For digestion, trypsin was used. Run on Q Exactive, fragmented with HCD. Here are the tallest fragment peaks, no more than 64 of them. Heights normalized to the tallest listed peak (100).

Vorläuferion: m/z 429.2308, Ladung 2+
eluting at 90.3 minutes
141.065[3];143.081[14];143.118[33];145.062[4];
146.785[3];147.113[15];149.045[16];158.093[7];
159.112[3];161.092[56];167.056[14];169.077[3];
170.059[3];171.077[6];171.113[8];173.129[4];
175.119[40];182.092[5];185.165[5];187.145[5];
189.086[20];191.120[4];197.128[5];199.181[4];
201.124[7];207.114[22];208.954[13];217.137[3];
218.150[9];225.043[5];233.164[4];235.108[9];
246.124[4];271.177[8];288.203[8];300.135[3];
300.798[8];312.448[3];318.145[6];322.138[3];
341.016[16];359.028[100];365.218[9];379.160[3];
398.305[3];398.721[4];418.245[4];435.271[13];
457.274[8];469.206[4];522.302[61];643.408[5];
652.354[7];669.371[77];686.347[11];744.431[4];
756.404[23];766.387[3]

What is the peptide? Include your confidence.
  TSFSFLR [99%]

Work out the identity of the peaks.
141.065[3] ?;143.081[14] ?;143.118[33] ?;145.062[4] ?;
146.785[3] ?;147.113[15] ?;149.045[16] ?;158.093[7] y1-NH3;
159.112[3] ?;161.092[56] a2;167.056[14] ?;169.077[3] ?;
170.059[3] ?;171.077[6] b2-H2O;171.113[8] ?;173.129[4] ?;
175.119[40] y1;182.092[5] ?;185.165[5] ?;187.145[5] ?;
189.086[20] b2;191.120[4] ?;197.128[5] ?;199.181[4] ?;
201.124[7] ?;207.114[22] int. SF-CO;208.954[13] ?;217.137[3] ?;
218.150[9] ?;225.043[5] ?;233.164[4] ?;235.108[9] int. SF;
246.124[4] ?;271.177[8] y2-NH3;288.203[8] y2;300.135[3] ?;
300.798[8] ?;312.448[3] ?;318.145[6] b3-H2O;322.138[3] int. SFS;
341.016[16] ?;359.028[100] ?;365.218[9] ?;379.160[3] ?;
398.305[3] ?;398.721[4] ?;418.245[4] y3-NH3;435.271[13] y3;
457.274[8] ?;469.206[4] int. SFSF;522.302[61] y4;643.408[5] ?;
652.354[7] ?;669.371[77] y5;686.347[11] ?;744.431[4] ?;
756.404[23] y6;766.387[3] ?

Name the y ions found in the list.
y1, y2, y3, y4, y5 and y6.